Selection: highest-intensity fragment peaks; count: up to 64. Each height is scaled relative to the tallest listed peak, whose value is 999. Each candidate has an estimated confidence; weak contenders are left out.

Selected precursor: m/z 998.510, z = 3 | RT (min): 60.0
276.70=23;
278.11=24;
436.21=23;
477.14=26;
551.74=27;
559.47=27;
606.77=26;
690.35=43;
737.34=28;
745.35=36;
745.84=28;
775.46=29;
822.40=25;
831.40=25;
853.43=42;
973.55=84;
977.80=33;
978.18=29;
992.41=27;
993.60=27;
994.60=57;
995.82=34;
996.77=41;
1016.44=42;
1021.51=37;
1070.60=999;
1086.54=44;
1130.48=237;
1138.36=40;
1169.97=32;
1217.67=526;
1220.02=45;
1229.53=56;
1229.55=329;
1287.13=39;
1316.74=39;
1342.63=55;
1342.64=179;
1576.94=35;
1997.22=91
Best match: C(+57.02)ILHC(+57.02)ANFNVLFSTVFPPTSFGPLVR
Conf.: highly likely, 90%
Modified residues: carbamidomethylation on C1 and carbamidomethylation on C5; Theoretical neutral mass: 2992.5092 Da; Share of listed intensity explained: 70%; Bonds covered: 10 of 25; Order not shown by the fragments: C1-F8, S13-T14, P18-T19, S20-R26
Peak assignments: {"606.77": "b10-NH3++", "745.35": "b12++", "775.46": "y7+", "973.55": "y9+", "1016.44": "b8+", "1070.60": "y10+", "1130.48": "b9+", "1217.67": "y11+", "1229.55": "b10+", "1316.74": "y12+", "1342.64": "b11+"}

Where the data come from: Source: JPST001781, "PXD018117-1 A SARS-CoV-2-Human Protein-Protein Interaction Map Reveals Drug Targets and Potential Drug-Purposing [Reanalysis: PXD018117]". Tagged SARS-CoV-2 proteins expressed in human cells, affinity purified with interacting host proteins, digested and analysed by LC-MS/MS on a Q Exactive Plus; results processed with MaxQuant. Enzyme used for proteolysis: trypsin. Data were collected on Q Exactive Plus.